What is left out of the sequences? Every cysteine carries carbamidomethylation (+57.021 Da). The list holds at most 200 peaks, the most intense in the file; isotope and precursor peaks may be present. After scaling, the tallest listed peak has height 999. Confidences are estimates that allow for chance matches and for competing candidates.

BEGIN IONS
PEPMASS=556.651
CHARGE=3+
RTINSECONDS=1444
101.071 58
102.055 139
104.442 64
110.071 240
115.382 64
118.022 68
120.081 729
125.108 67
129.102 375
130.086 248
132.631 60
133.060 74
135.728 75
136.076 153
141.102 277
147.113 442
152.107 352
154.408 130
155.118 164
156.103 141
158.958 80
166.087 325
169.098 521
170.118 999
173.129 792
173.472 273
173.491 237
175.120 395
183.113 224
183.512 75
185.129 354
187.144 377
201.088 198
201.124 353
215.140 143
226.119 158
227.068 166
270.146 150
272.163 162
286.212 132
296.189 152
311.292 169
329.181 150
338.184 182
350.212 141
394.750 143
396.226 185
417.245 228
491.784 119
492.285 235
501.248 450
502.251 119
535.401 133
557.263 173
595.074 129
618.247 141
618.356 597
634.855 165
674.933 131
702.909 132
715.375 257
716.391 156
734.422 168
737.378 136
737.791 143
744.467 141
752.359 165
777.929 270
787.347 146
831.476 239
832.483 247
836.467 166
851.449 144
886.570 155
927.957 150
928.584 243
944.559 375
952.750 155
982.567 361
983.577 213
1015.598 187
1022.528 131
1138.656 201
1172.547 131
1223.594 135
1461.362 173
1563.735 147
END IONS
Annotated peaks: 102.055 is imm. E | 110.071 is imm. H | 129.102 is y1-18 | 130.086 is y1-17 | 147.113 is y1 | 173.129 is a2 | 183.113 is b2-18 | 201.124 is b2 | 270.146 is b3-18 | 338.184 is internal-VHT | 417.245 is y4 | 491.784 is y8^2 | 734.422 is y13^2 | 744.467 is y6 | 777.929 is y14^2 | 982.567 is y8 | 983.577 is y8 iso1 | 1138.656 is y10
Likeliest peptide: LSSLEGVHTK[hydroxyisobutyryl]LGNVK, 0.85; anything else, 0.15
Modified residues: hydroxyisobutyrylation on K10
Monoisotopic mass: 1666.9254 Da
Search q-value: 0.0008
Protein: Nischarin (Nisch, Q80TM9)
Position in protein: 346-360
Measured neutral mass: 1666.931 Da

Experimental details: Derived from Mus musculus. The digesting enzyme was trypsin. Fragmentation was carried out by HCD, with Q Exactive Plus as the instrument.